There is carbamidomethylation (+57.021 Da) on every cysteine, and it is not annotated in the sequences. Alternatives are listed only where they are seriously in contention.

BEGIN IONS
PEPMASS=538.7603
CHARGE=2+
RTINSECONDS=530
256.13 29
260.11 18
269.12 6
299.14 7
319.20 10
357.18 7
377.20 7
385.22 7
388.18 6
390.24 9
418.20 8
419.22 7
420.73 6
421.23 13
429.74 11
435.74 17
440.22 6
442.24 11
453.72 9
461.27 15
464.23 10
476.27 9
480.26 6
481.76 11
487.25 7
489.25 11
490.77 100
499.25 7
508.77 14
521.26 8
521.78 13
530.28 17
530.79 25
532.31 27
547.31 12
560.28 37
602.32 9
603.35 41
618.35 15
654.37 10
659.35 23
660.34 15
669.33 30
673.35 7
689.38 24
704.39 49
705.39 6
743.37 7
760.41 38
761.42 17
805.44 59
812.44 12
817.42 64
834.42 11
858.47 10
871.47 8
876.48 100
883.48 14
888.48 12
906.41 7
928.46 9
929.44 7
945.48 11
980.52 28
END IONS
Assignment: MQGTVAAGDAR (confident)
Modified residues: none
Formula: C42H73N15O16S
Monoisotopic mass: 1075.5080 Da
Share of listed intensity explained: 17%
Cleavages seen: 6 of 10
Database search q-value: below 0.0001
Fragment matches:
mz,ion
418.20,y4
489.25,y5
560.28,y6
659.35,y7
817.42,y9
945.48,y10
260.11,b2
743.37,y8-NH3
928.46,y10-NH3
464.23,y10-H2O²⁺
Probably co-isolated: STQAAAAVETK (2+), giving y3 377.20, b4 388.18, y4 476.27, y5 547.31, y6 618.35, y7 689.38, y9 888.48

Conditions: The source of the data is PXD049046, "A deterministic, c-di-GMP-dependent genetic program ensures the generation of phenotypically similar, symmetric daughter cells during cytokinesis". Source species: Myxococcus xanthus. Experimental condition: material: cells; treatment: biotin 100 µM and cephalexin 35 µg/ml; time: 4 h; medium: 1% CTT liquid medium; extract: streptavidin enrichment of biotinylated proteins, on-bead tryptic digest. Enzyme used for proteolysis: trypsin. Acquisition: HCD on Orbitrap Exploris 480.